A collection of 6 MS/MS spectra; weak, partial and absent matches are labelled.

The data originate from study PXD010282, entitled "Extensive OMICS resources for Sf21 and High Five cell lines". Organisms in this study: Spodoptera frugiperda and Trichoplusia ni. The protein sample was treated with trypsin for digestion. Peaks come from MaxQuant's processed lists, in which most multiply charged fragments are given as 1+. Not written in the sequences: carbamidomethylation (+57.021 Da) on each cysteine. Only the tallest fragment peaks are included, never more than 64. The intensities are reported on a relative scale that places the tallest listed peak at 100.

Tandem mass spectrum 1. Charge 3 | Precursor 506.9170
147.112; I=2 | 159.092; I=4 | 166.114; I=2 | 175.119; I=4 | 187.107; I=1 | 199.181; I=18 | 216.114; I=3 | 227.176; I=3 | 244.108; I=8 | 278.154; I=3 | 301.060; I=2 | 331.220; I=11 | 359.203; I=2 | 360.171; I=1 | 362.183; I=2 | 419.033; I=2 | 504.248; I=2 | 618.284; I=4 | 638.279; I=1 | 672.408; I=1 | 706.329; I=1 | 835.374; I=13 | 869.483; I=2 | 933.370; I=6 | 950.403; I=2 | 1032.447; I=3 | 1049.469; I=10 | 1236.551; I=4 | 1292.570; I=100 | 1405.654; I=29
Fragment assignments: 175.12 -> y_1 +R; 331.22 -> y_2 +R; 166.11 -> y_2++; 706.33 -> y_5 +EMD; 835.37 -> y_6 +E; 950.40 -> y_7 +D; 1049.47 -> y_8 +V; 618.28 -> y_9++ +W; 1292.57 -> y_10 +G; 1405.65 -> y_11 +L; 227.18 -> b_2 +LL; 933.37 -> y_7-NH3; 1032.45 -> y_8-NH3; 638.28 -> y_10-NH3++; 199.18 -> a_2; 216.11 -> internal GW-CO; 244.11 -> internal GW; 159.09 -> imm. W
Proposed sequence: LLGWVDEEMDRR
Reliability: 0.99
Molecular formula: C65H103N19O21S; Protein's organism: Trichoplusia ni; Neutral mass: 1517.729 Da

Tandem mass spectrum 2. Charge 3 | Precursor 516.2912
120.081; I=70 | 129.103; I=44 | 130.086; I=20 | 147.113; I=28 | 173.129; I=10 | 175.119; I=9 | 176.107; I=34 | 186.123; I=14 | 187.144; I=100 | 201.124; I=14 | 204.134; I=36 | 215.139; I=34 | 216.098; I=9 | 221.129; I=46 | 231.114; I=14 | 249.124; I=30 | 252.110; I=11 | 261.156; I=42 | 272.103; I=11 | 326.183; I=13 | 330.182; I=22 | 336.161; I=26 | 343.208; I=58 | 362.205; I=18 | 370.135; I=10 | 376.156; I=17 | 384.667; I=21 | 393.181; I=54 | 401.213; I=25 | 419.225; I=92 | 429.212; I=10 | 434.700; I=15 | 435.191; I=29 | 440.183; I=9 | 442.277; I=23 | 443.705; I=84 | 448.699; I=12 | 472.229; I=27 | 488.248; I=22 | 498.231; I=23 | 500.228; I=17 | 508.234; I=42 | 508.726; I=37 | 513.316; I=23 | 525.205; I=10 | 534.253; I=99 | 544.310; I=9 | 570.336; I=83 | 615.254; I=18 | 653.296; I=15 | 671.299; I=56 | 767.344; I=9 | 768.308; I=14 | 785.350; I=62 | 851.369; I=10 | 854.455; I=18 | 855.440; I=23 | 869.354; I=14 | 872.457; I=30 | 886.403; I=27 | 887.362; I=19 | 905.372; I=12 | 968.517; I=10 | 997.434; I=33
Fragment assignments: 175.12 -> y_1 +R; 343.21 -> y_3 +PA; 442.28 -> y_4 +V; 513.32 -> y_5 +A; 570.34 -> y_6 +G; 872.46 -> y_9 +SNT; 215.14 -> b_2 +TI; 326.18 -> y_3-NH3; 854.46 -> y_9-H2O; 968.52 -> y_10-NH3; 544.31 -> b_5-H2O; 187.14 -> a_2; 362.21 -> internal TFL; 120.08 -> imm. F
Proposed sequence: TIVTFLSNTGAVPAR
Reliability: 0.99
Molecular formula: C69H115N19O21; Protein's organism: Trichoplusia ni; Neutral mass: 1545.852 Da

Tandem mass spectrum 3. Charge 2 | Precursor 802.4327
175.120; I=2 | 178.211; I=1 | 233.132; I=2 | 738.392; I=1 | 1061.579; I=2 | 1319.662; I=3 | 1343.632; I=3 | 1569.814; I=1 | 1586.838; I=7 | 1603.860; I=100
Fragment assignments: 175.12 -> y_1 +R; 1061.58 -> y_9; 1319.66 -> y_11 +EE; 738.39 -> y_12++ +R; 1603.86 -> prec
Proposed sequence: KREELSNVLTQMR
Reliability: 0.90
Molecular formula: C66H118N22O22S; Neutral mass: 1602.851 Da

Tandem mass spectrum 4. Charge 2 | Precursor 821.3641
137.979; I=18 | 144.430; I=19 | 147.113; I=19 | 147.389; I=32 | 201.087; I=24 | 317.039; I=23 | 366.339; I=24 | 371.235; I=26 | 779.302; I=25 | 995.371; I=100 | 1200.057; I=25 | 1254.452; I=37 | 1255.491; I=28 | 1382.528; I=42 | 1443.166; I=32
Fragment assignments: 147.11 -> y_1 +K; 779.30 -> b_7; 995.37 -> b_9 +SE; 1254.45 -> b_11 +MQ; 1382.53 -> b_12 +Q; 371.24 -> y_3-NH3
Proposed sequence: SDRDSSMSEMQQLK
Reliability: 0.80
Other possibilities: SDRDSSM[Oxidation]AEMQQLK (0.05)
Neutral mass: 1640.714 Da

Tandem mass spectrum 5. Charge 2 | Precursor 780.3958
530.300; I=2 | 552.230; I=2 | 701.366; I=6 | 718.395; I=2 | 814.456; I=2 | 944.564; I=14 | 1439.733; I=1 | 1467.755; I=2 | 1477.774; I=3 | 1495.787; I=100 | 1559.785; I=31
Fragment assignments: 718.40 -> y_6; 944.56 -> y_8 +LI; 530.30 -> y_9++ +D; 701.37 -> y_6-NH3; 814.46 -> y_7-NH3; 552.23 -> b_5-CH4SO; 1559.79 -> prec
Proposed sequence: [Gln->pyro-Glu]-QM[Oxidation]IEDLISSVNRR
Reliability: 0.90
Molecular formula: C64H110N20O23S; Neutral mass: 1558.777 Da

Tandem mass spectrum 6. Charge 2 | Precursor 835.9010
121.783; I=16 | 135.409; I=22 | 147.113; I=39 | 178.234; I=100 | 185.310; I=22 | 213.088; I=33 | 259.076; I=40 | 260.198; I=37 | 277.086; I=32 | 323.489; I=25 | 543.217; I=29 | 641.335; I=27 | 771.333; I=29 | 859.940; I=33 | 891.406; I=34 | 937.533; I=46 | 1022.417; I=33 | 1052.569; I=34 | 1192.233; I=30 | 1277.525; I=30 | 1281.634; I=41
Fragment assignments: 147.11 -> y_1 +K; 260.20 -> y_2 +L; 937.53 -> y_8; 1052.57 -> y_9 +D; 1281.63 -> y_11 +ND; 277.09 -> b_2 +EM[Oxidation]; 213.09 -> b_2-CH4SO; 259.08 -> b_2-H2O
Proposed sequence: EM[Oxidation]LNDDTKFDSVLK
Reliability: 0.90
Molecular formula: C71H115N17O27S; Neutral mass: 1669.787 Da